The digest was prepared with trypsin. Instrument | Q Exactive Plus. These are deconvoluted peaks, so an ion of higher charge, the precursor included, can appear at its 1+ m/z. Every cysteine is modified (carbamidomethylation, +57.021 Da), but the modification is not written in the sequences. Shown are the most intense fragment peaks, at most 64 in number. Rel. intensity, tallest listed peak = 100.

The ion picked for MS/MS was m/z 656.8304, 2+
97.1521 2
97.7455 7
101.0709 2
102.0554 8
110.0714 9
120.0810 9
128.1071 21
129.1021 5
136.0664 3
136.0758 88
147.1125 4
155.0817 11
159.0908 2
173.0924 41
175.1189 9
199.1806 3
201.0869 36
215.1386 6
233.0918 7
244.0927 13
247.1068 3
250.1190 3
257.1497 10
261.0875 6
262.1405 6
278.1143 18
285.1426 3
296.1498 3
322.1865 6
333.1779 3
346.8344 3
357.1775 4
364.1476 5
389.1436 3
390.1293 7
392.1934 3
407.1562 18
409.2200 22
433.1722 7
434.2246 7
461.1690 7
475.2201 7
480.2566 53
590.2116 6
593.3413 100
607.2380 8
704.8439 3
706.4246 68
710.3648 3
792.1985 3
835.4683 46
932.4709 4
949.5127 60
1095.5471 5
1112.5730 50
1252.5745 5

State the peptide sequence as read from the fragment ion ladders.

Precursor record: m/z 656.8304 | charge 2+ | neutral mass 1311.646 Da.

For the y series, read from the C-terminus and start from water plus a proton (19.018):
y1 175.1189: +156.1011 = R
y2 322.1865: +147.0676 = F
y3 409.2200: +87.0335 = S
y4 480.2566: +71.0366 = A
y5 593.3413: +113.0847 = L/I
y6 706.4246: +113.0833 = L/I
y7 835.4683: +129.0437 = E
y8 949.5127: +114.0444 = N
y9 1112.5730: +163.0603 = Y
Intact peptide (MH+) less the final y ion: 200.08 = possibly A + E (order not shown)

b series, N-terminal end first, starting from the mass of a proton (1.007):
b2 201.0869: +200.0796 = possibly A + E (order not shown)
b3 364.1476: +163.0607 = Y
b5 607.2380: +243.0904 = possibly D + Q, or E + N, or G + W (order not shown)

Reading, N- to C-terminus: <200.0796>YNELLASFR (unresolved stretches are given as masses). Each L may be isoleucine.

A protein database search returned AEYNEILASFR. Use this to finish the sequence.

Gap 200.0796 -> AE (200.080)
Its calculated mass is 1311.646 Da, and the precursor gives 1311.646.

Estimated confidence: secure, 99%
Assignments:
imm. E 102.06
imm. F 120.08
imm. Y 136.08
a_2+ 173.09
y_1+ 175.12
b_2+ 201.09
internal-NE 244.09
internal-YN-CO 250.12
internal-YN 278.11
y_2+ 322.19
internal-NEI 357.18
b_3+ 364.15
internal-EYN-H2O 389.14
y_3-NH3+ 392.19
internal-EYN 407.16
y_3+ 409.22
b_4-NH3+ 461.17
y_4+ 480.26
b_5-NH3+ 590.21
y_5+ 593.34
b_5+ 607.24
y_6+ 706.42
y_7+ 835.47
y_8+ 949.51
y_9-NH3+ 1095.55
y_9+ 1112.57